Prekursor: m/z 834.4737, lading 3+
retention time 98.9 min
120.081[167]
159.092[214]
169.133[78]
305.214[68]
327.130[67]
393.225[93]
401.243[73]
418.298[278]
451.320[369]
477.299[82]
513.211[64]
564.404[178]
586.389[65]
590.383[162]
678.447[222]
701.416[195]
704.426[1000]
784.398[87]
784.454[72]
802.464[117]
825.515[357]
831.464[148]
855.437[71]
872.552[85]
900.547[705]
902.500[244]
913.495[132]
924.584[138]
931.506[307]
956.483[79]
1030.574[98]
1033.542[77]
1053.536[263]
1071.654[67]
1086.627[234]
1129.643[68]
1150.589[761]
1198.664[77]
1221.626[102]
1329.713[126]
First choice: [+304.2071]-ATLNPVWNETFVFNLK[+304.2071]
Reliability: very high
PTMs: a TMTpro tag on the N-terminus and a TMTpro tag on K16 | Molecular formula: C106[13C]14H183N23[15N]4O30 | Precursor error: +0.7 ppm | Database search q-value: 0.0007 | From protein: Protein kinase C gamma type (Prkcg, P63319) | Species: Rattus norvegicus | Neutral mass: 2500.399 Da
Peak identities:
120.081: imm F
159.092: imm W
305.214: whole tag
451.320: y(1)
477.299: b(2)
564.404: y(2)
590.383: b(3)
678.447: y(3)
704.426: b(4)
784.454: b(5)-NH3
825.515: y(4)
872.552: a(6)
900.547: b(6)
924.584: y(5)
1071.654: y(6)
1086.627: b(7)
1329.713: b(9)

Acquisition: The sample was prepared from Rattus norvegicus. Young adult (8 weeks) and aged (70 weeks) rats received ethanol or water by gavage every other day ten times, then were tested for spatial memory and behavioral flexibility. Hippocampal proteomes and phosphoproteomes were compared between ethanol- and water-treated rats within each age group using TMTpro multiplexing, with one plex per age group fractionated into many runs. Conditions of this sample: material: hippocampus; time: aged (70 weeks old at start); tmt mix: ethanol gavage and water gavage rats; fraction: 19. Protease for the digest: trypsin. Measurements were performed with Q Exactive HF as the instrument.